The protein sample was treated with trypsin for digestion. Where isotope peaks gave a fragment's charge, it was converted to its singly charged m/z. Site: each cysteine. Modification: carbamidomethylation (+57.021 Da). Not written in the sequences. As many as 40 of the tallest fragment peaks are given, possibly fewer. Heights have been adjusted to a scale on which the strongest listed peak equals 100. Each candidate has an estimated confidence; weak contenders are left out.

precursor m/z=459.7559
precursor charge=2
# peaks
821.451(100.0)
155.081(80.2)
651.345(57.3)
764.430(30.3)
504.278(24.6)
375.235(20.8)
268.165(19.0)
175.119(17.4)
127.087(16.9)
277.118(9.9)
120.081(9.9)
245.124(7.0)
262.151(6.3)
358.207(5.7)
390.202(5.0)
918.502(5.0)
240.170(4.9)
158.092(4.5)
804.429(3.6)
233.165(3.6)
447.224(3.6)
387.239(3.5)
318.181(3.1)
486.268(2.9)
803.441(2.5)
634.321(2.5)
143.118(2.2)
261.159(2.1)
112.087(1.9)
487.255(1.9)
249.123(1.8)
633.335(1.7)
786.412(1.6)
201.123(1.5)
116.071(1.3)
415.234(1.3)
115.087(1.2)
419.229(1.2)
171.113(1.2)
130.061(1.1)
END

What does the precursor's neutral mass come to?
The value is 917.497 Da, the product of (m/z − 1.00728) and 2.

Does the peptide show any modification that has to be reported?
The answer is no.

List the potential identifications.
1. PGLFELSR, 0.99

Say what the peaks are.
175.12 (y1) | 262.15 (y2) | 375.24 (y3) | 504.28 (y4) | 651.35 (y5) | 764.43 (y6) | 821.45 (y7) | 155.08 (b2) | 268.17 (b3) | 415.23 (b4) | 158.09 (y1-NH3) | 245.12 (y2-NH3) | 358.21 (y3-NH3) | 486.27 (y4-H2O) | 487.26 (y4-NH3) | 633.34 (y5-H2O) | 634.32 (y5-NH3) | 803.44 (y7-H2O) | 804.43 (y7-NH3) | 127.09 (a2) | 240.17 (a3) | 387.24 (a4) | 918.50 (p) | 143.12 (internal GL-CO) | 171.11 (internal GL) | 201.12 (internal LS) | 233.17 (internal LF-CO) | 249.12 (internal FE-CO) | 261.16 (internal LF) | 277.12 (internal FE) | 318.18 (internal GLF) | 390.20 (internal LFE) | 447.22 (internal GLFE) | 112.09 (immonium R-NH3) | 120.08 (immonium F)

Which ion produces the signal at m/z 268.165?
The peak at m/z 268.165 is the ion b3, which here means the first 3 residues (PGL), charge 1+.